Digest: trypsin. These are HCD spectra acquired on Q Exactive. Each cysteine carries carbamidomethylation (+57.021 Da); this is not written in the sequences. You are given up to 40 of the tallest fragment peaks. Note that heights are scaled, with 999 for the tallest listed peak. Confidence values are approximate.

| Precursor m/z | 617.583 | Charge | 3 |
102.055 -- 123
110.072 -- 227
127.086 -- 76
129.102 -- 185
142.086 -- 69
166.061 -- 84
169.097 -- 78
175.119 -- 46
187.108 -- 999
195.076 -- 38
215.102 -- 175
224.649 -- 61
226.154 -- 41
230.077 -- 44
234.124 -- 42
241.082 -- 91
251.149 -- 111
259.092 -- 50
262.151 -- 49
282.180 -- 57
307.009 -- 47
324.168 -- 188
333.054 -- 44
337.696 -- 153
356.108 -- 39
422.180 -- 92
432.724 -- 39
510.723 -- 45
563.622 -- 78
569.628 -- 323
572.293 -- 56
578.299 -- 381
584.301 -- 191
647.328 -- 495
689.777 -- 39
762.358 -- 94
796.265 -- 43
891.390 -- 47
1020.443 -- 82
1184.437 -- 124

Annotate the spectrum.
175.12: y1, 262.15: y2, 422.18: y3, 647.33: y5, 324.17: y5++, 762.36: y6, 891.39: y7, 1020.44: y8, 510.72: y8++, 689.78: y11++, 215.10: b2, 187.11: a2, 226.15: internal-PK, 230.08: internal-DN, 241.08: internal-EE-H2O, 259.09: internal-EE, 102.06: imm. E

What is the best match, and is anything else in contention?
1. DVEEDNEEEDPKCSR (99%)

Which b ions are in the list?
b2.

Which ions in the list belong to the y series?
y1, y2, y3, y5, y6, y7, y8 and y11.

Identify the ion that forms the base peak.
What appears at m/z 187.108 is a2, namely the first 2 residues (DV), charge 1+, minus CO.

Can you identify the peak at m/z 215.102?
At m/z 215.102: b2, corresponding to the first 2 residues (DV), charge 1+.